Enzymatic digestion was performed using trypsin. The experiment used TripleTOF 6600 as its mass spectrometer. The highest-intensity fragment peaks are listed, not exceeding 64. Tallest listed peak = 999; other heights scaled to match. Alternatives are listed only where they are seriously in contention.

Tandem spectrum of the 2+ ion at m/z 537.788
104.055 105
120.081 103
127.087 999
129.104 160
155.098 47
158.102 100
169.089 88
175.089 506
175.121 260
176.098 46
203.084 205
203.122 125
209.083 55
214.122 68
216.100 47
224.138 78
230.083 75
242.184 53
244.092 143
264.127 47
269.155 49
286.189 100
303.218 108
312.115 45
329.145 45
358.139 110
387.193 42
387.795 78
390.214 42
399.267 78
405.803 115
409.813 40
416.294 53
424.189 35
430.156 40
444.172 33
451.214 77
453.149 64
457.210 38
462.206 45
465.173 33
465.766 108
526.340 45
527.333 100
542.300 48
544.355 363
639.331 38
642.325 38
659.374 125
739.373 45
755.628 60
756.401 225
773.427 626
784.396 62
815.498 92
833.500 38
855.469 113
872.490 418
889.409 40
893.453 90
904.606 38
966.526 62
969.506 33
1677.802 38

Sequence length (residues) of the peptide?
The peptide is 9 residues long.

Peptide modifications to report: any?
The answer is no.

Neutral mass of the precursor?
First m/z − 1.00728, then × 2: 1073.561 Da.

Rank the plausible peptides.
AMVNDQLKR [almost certain]

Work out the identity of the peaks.
104.055 [Imm-M], 175.089 [a2], 175.121 [y1], 203.084 [b2], 242.184 [internal-LK], 244.092 [internal-DQ], 286.189 [y2-NH3], 303.218 [y2], 329.145 [internal-VND], 399.267 [y3-NH3], 416.294 [y3], 527.333 [y4-NH3], 544.355 [y4], 659.374 [y5], 756.401 [y6-NH3], 773.427 [y6], 855.469 [y7-NH3], 872.490 [y7]

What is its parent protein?
2-oxoglutarate dehydrogenase E1/E2 component (odhA, Q8NRC3), residues 143 to 151.